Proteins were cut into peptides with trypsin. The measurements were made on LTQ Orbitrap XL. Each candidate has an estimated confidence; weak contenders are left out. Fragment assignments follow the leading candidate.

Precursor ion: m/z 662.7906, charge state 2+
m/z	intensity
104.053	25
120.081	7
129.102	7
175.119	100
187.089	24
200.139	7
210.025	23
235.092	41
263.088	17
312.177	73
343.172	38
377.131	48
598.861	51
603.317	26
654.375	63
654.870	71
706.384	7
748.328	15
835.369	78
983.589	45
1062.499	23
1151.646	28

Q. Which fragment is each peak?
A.
* 104.053 = imm M
* 120.081 = imm F
* 175.119 = y1
* 235.092 = a2
* 263.088 = b2
* 312.177 = y2
* 377.131 = b3
* 835.369 = y7
* 1062.499 = y9

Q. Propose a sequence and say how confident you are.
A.
* MMNLSSSFDHR 99%

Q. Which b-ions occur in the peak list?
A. b2 and b3.

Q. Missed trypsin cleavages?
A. No, none.